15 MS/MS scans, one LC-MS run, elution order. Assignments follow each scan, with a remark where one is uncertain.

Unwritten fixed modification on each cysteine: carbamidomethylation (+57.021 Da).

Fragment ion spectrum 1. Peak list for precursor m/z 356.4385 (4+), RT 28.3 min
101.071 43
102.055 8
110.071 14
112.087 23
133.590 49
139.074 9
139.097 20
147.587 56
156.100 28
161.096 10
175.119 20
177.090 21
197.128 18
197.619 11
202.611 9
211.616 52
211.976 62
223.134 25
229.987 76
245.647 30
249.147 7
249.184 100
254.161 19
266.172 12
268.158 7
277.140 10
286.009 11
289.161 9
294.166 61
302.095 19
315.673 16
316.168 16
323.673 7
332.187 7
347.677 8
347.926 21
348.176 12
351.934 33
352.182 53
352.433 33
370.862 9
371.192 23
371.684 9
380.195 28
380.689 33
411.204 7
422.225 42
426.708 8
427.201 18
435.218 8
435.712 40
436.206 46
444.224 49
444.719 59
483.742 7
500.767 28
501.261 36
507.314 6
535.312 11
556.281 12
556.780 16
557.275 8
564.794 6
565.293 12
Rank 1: RHQLQEAN[Deamidated]RNR
How sure: 0.90
PTMs: deamidation on N8 | Chemical formula: C56H95N25O19 | Monoisotopic mass: 1421.7236 Da | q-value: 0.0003
Fragment matches: 101.071 Imm-Q, 102.055 Imm-E, 110.071 Imm-H, 112.087 Imm-R-NH3, 139.074 b2-NH3++, 147.587 b2++, 175.119 y1, 202.611 b3-H2O++, 211.616 b3++, 223.134 y3++, 266.172 a2, 268.158 b4++, 277.140 b2-NH3, 289.161 y2, 294.166 b2, 316.168 y5++, 323.673 b5-NH3++, 332.187 b5++, 351.934 p-H2O++++, 352.182 p-NH3++++, 352.433 p-NH3++++ isotope, 371.192 LQE internal, 371.684 y6-H2O++, 380.689 y6++, 422.225 b3, 435.712 y7-H2O++, 436.206 y7-NH3++, 444.719 y7++, 501.261 y8++, 507.314 a4, 535.312 b4, 556.281 y9-H2O++, 556.780 y9-NH3++, 565.293 y9++

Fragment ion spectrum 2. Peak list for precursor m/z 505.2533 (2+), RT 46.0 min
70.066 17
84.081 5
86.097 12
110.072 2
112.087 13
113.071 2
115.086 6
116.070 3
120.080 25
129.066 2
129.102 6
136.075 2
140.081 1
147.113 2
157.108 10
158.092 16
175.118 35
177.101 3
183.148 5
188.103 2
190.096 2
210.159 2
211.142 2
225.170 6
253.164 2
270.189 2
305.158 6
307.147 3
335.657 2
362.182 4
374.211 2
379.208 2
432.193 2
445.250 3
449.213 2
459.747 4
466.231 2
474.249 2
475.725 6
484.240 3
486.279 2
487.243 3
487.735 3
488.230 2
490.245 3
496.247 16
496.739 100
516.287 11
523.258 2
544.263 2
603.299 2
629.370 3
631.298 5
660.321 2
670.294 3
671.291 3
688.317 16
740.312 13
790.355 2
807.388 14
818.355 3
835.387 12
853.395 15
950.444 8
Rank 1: no confident match

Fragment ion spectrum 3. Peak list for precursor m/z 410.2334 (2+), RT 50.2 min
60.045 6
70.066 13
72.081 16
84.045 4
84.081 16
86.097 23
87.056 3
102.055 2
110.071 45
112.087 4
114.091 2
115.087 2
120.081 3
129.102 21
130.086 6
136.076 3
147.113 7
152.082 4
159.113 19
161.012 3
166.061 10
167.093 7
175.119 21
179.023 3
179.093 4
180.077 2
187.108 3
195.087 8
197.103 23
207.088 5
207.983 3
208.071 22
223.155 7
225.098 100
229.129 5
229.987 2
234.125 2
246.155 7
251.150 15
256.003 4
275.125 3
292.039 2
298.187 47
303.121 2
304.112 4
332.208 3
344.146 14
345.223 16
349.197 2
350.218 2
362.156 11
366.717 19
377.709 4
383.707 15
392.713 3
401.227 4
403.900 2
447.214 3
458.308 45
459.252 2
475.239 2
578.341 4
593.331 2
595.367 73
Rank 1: SHHLVAR
How sure: 0.99
PTMs: none | Chemical formula: C35H58N14O9 | Monoisotopic mass: 818.4511 Da | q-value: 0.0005 | Peptide ends: one end was not made by the enzyme
Fragment matches: 60.045 a1, 72.081 Imm-V, 86.097 Imm-L/I, 110.071 Imm-H, 112.087 Imm-R-NH3, 175.119 y1, 197.103 a2, 207.088 b2-H2O, 223.155 HL-CO internal, 225.098 b2, 229.129 y2-NH3, 246.155 y2, 251.150 HL internal, 275.125 HH internal, 298.187 y5++, 344.146 b3-H2O, 345.223 y3, 350.218 HLV internal, 362.156 b3, 366.717 y6++, 401.227 p-H2O++, 458.308 y4, 475.239 b4, 578.341 y5-NH3, 595.367 y5

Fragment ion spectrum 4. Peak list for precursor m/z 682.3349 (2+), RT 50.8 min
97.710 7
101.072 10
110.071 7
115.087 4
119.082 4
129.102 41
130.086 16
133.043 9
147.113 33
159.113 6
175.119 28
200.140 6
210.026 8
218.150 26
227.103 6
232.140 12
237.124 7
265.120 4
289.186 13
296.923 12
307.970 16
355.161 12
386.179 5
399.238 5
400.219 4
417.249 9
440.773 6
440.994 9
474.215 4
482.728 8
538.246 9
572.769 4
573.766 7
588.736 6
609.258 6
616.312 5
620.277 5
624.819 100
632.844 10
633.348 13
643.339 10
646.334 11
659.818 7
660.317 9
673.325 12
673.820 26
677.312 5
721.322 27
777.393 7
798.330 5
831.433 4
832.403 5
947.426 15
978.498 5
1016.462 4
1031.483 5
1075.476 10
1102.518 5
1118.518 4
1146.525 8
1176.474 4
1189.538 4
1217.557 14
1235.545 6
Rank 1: N[Deamidated]NRFSTPEQAAK
How sure: 0.95
PTMs: deamidation on N1 | Chemical formula: C57H90N18O21 | Monoisotopic mass: 1362.6528 Da | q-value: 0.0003
Fragment matches: 101.072 Imm-Q, 129.102 y1-H2O, 130.086 y1-NH3, 147.113 y1, 200.140 y2-H2O, 218.150 y2, 227.103 PE internal, 289.186 y3, 355.161 PEQ internal, 386.179 b3, 399.238 y4-H2O, 400.219 y4-NH3, 417.249 y4, 474.215 b8++, 538.246 b9++, 573.766 b10++, 616.312 y11-NH3++, 620.277 b5, 624.819 y11++, 643.339 y6, 673.325 p-H2O++, 673.820 p-NH3++, 721.322 b6, 831.433 y8, 947.426 b8, 978.498 y9, 1075.476 b9, 1118.518 a10, 1146.525 b10, 1217.557 b11

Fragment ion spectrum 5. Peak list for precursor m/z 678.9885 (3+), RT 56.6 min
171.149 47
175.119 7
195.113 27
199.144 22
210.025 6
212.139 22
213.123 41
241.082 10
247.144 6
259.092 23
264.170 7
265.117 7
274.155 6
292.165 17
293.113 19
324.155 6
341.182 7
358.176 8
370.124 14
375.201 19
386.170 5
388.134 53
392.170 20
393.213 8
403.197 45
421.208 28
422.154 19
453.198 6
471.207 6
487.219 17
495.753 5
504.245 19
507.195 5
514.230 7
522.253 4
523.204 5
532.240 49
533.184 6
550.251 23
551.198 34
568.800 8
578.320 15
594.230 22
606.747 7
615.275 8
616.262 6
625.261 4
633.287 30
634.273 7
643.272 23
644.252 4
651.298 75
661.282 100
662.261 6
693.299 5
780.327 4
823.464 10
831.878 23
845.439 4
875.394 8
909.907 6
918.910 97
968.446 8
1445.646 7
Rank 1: none found

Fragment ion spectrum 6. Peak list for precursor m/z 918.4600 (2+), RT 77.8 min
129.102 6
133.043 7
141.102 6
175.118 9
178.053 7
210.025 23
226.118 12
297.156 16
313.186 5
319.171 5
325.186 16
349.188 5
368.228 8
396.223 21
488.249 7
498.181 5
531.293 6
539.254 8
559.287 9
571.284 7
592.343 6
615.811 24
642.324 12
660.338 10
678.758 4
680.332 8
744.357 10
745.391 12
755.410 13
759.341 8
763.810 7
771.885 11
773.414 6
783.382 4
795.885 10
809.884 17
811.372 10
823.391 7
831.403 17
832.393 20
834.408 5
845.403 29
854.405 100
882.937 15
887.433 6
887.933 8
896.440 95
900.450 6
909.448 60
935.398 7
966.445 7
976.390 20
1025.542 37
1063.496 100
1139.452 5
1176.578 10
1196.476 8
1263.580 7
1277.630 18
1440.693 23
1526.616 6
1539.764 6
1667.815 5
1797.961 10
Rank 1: APQVYTIPPPKEQMAK and a potassium ion in place of a proton (+37.956 Da), position not fixed by the fragments
How sure: 0.90
Fragment matches: 129.102 y1-H2O, 141.102 a2, 226.118 PQ internal, 297.156 b3, 325.186 PQV internal, 349.188 y3, 368.228 a4, 396.223 b4, 488.249 PQVY internal, 531.293 a5, 559.287 b5, 642.324 b6-H2O, 660.338 b6, 680.332 b12++, 744.357 b13++, 755.410 b7-H2O, 773.414 b7, 809.884 b14++, 834.408 y14++, 845.403 b15++, 882.937 y15++, 909.448 p-H2O++, 966.445 y8, 1063.496 y9, 1176.578 y10, 1277.630 y11, 1440.693 y12, 1539.764 y13, 1667.815 y14

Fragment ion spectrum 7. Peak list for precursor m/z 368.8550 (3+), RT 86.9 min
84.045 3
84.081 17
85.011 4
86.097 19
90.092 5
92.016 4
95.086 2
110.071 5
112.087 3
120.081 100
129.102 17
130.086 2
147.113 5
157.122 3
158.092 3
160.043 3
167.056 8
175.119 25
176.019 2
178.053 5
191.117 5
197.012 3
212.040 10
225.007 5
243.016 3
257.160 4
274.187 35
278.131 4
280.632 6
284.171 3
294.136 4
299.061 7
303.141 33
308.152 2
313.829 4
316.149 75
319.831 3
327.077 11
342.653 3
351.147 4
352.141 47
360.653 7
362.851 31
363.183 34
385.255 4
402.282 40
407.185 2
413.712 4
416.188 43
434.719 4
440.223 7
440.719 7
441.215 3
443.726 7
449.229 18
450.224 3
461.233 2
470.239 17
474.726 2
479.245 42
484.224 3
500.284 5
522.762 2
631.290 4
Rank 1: FAAFIDKVR with a calcium ion in place of two protons (+37.947 Da); the site is not settled
How sure: 0.90
Fragment matches: 84.081 Imm-K-NH3, 86.097 Imm-L/I, 112.087 Imm-R-NH3, 120.081 Imm-F, 158.092 y1-NH3, 175.119 y1, 191.117 a2, 257.160 y2-NH3, 274.187 y2, 278.131 y4++, 319.831 y8+++, 362.851 p-H2O+++, 363.183 p-NH3+++, 385.255 y3-NH3, 402.282 y3, 407.185 b7-H2O++, 416.188 b7++, 434.719 y7-H2O++, 443.726 y7++, 470.239 y8-H2O++, 479.245 y8++

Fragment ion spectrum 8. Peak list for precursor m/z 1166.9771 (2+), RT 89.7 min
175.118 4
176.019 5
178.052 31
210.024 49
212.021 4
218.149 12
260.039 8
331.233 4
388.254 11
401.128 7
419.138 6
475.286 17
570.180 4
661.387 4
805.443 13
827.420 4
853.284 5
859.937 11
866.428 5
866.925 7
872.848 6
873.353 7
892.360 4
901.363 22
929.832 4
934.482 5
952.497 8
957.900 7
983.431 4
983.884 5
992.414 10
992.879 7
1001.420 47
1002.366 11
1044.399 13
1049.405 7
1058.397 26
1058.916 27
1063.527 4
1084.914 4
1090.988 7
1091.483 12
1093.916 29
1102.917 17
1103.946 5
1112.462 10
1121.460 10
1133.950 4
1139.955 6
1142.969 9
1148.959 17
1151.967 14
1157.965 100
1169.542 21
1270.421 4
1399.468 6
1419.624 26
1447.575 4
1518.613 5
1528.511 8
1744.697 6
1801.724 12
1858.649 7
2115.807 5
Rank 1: SEDSIGPEAGCEEEGSSVSGLAK and a potassium ion in place of a proton (+37.956 Da), position not fixed by the fragments
How sure: 0.90
Fragment matches: 218.149 y2, 331.233 y3, 388.254 y4, 401.128 b4-H2O, 419.138 b4, 475.286 y5, 661.387 y7, 805.443 y9, 853.284 b8, 872.848 y17++, 873.353 y17++ isotope, 892.360 y18-H2O++, 901.363 y18++, 934.482 y10, 957.900 y19++, 992.414 y20-H2O++, 1001.420 y20++, 1063.527 y11, 1157.965 p-H2O++, 1270.421 b12, 1399.468 b13, 1528.511 b14, 1744.697 y17, 1801.724 y18, 1858.649 b18, 2115.807 b21

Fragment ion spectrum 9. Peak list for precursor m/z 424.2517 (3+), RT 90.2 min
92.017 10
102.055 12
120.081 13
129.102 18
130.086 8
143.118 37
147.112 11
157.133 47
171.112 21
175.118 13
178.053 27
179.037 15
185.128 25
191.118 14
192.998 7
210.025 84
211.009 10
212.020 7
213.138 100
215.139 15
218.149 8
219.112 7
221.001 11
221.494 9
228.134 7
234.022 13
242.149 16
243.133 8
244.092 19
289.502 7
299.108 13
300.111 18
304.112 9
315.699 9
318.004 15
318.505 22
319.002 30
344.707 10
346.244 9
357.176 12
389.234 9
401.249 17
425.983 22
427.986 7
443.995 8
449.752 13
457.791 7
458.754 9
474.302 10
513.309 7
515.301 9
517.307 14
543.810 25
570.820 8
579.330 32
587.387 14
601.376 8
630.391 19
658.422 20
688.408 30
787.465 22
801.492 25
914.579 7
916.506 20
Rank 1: LAGLEEALQKAK
How sure: 0.90
PTMs: none | Chemical formula: C56H99N15O18 | Monoisotopic mass: 1269.7293 Da
Fragment matches: 102.055 Imm-E, 129.102 y1-H2O, 130.086 y1-NH3, 147.112 y1, 157.133 a2, 185.128 b2, 218.149 y2, 242.149 b3, 346.244 y3, 449.752 y8-H2O++, 458.754 y8++, 474.302 y4, 515.301 y9++, 543.810 y10++, 570.820 y11-NH3++, 579.330 y11++, 587.387 y5, 658.422 y6, 787.465 y7, 916.506 y8

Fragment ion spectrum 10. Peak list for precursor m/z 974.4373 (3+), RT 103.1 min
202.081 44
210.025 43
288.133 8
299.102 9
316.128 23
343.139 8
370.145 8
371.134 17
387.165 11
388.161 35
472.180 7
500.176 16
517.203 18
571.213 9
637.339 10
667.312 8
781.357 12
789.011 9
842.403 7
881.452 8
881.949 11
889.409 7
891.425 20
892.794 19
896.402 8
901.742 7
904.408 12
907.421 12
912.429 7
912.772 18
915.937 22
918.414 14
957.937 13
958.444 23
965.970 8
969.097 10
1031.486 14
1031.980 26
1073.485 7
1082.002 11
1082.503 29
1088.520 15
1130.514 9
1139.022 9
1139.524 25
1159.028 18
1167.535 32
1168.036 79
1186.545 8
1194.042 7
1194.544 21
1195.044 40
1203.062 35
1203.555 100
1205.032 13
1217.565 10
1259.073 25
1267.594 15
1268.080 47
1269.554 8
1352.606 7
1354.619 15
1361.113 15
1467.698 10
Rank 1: SNWEAGNTFTCSVLHEGLHNHH[Oxidation]TEK
How sure: 0.35
Alternative assignments: SNWEAGNTFTCSVLHEGLHNH[Oxidation]HTEK 0.35; other 0.30
Fragment matches (best match): 202.081 b2, 371.134 b3-NH3, 387.165 WEA internal, 388.161 b3, 500.176 b4-NH3, 517.203 b4, 571.213 b5-NH3, 667.312 y5, 781.357 y6, 907.421 y15++, 918.414 y7, 957.937 y16++, 958.444 y16++ isotope, 1073.485 y18-NH3++, 1082.002 y18++, 1088.520 y9, 1130.514 y19-NH3++, 1139.022 y19++, 1159.028 y20-NH3++, 1167.535 y20++, 1168.036 y20++ isotope, 1194.042 y21-H2O++, 1194.544 y21-NH3++, 1195.044 y21-NH3++ isotope, 1203.062 y21++, 1217.565 y10, 1354.619 y11, 1467.698 y12

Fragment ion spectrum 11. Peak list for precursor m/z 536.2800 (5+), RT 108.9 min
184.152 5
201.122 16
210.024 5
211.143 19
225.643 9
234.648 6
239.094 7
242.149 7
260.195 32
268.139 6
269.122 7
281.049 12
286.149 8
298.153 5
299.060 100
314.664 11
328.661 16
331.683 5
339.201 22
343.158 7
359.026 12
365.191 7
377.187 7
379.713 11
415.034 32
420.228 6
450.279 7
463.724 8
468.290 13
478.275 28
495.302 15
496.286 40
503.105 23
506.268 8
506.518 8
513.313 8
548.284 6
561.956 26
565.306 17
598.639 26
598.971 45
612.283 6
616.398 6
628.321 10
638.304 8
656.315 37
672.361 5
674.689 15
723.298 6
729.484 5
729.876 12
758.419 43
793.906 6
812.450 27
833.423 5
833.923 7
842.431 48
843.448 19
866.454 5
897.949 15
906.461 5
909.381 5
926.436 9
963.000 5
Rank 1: ERPLCPLQPQN[Deamidated]RDWKPLQCLK
How sure: 0.95
PTMs: deamidation on N11 | Chemical formula: C117H189N35O33S2 | Monoisotopic mass: 2676.3628 Da | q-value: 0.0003
Fragment matches: 211.143 PL internal, 242.149 LQ internal, 260.195 y2, 268.139 b2-H2O, 269.122 b2-NH3, 286.149 b2, 328.661 b5++, 339.201 PLQ internal, 365.191 b3-H2O, 377.187 b6++, 379.713 y6++, 420.228 y3, 468.290 a4, 478.275 b4-H2O, 496.286 b4, 548.284 y4, 561.956 y13+++, 628.321 a5, 638.304 b5-H2O, 656.315 b5, 672.361 y10++, 674.689 y16+++, 729.876 y11++, 758.419 y6, 793.906 y12++, 833.423 y13-H2O++, 833.923 y13-NH3++, 842.431 y13++, 866.454 b7, 897.949 y14-NH3++, 906.461 y14++, 963.000 y15++

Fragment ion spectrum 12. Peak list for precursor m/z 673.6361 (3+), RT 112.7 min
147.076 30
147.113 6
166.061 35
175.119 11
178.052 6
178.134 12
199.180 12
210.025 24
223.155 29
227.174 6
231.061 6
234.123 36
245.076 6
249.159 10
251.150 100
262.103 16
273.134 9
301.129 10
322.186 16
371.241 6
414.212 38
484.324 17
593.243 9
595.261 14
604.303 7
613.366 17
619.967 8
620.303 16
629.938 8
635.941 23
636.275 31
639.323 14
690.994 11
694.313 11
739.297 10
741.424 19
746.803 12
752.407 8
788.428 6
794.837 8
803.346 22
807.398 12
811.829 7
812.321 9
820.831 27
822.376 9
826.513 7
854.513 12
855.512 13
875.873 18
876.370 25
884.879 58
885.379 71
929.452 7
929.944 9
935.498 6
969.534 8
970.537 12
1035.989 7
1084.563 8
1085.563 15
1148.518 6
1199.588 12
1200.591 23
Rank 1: LHYIMGDYAEALSNQQK and a calcium ion in place of two protons (+37.947 Da), position not fixed by the fragments
How sure: 0.40
Alternative assignments: other 0.60
Fragment matches: 147.113 y1, 223.155 a2, 251.150 b2, 414.212 b3, 604.303 y5, 635.941 y16+++, 636.275 y16+++ isotope, 746.803 y13++, 788.428 y7, 794.837 y14-NH3++, 803.346 y14++, 875.873 y15-H2O++, 876.370 y15-NH3++, 884.879 y15++, 885.379 y15++ isotope

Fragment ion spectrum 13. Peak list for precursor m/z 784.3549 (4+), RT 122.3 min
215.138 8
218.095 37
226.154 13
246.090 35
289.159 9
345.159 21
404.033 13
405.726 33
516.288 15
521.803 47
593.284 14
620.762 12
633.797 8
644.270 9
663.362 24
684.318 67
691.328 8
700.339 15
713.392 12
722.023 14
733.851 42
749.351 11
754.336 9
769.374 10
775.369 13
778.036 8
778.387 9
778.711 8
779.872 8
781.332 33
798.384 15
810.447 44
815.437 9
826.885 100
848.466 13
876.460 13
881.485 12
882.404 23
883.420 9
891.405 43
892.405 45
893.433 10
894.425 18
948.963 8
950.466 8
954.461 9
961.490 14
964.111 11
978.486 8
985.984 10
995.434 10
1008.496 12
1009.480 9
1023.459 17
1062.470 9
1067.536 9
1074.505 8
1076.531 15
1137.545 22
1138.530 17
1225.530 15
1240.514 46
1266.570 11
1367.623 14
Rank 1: NMVDPKDID[Dehydrated]DDLEGEVTEECGKFGAVNR
How sure: 0.20
Alternative assignments: NMVDPKDIDD[Dehydrated]DLEGEVTEECGKFGAVNR 0.20; NMVDPKDIDDD[Dehydrated]LEGEVTEECGKFGAVNR 0.20; NMVDPKD[Dehydrated]IDDDLEGEVTEECGKFGAVNR 0.20; other 0.20
Fragment matches (best match): 218.095 a2, 226.154 PK internal, 246.090 b2, 289.159 y2, 345.159 b3, 516.288 y5, 620.762 b11++, 633.797 y11++, 663.362 y6, 684.318 y12++, 733.851 y13++, 798.384 y14++, 826.885 y15++, 848.466 y8, 882.404 y16-H2O++, 891.405 y16++, 892.405 y24+++, 1008.496 y9, 1137.545 y10, 1225.530 y22++, 1240.514 b11, 1266.570 y11, 1367.623 y12

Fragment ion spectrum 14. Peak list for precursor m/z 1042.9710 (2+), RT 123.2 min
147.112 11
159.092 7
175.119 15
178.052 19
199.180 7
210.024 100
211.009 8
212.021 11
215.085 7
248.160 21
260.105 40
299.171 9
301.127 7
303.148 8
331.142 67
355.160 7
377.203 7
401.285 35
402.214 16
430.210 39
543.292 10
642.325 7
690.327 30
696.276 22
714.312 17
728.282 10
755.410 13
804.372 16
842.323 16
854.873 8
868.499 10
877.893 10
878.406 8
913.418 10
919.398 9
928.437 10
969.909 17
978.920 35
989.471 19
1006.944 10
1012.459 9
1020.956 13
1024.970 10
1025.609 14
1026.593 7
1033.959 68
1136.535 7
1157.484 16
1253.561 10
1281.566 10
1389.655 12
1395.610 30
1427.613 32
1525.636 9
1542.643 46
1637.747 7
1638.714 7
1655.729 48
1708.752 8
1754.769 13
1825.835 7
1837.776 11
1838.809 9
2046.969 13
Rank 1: none found

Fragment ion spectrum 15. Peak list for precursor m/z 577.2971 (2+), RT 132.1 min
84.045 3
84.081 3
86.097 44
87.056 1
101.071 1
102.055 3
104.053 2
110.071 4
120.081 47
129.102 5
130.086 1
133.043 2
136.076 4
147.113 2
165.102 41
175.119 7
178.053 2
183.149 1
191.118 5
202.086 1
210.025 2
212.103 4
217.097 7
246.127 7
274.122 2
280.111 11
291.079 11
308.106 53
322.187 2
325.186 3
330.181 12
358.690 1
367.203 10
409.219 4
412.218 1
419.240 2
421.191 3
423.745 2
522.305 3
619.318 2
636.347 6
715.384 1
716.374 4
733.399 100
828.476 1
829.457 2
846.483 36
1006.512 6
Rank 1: FCLPNLSFR
How sure: 0.99
PTMs: only the fixed ones | Chemical formula: C53H80N14O13S | Monoisotopic mass: 1152.5750 Da | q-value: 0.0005 | Peptide ends: one end was not made by the enzyme
Fragment matches: 86.097 Imm-L/I, 87.056 Imm-N, 120.081 Imm-F, 133.043 Imm-C(cam), 175.119 y1, 212.103 PN internal, 246.127 CL-CO internal, 274.122 CL internal, 280.111 a2, 308.106 b2, 322.187 y2, 325.186 LPN internal, 358.690 y6-NH3++, 367.203 y6++, 409.219 y3, 412.218 PNLS internal, 421.191 b3, 423.745 y7++, 522.305 y4, 619.318 y5-NH3, 636.347 y5, 715.384 y6-H2O, 716.374 y6-NH3, 733.399 y6, 828.476 y7-H2O, 829.457 y7-NH3, 846.483 y7, 1006.512 y8

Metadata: The study covers Homo sapiens and Mus musculus. Protease for the digest: trypsin. The measurements were made on Q Exactive.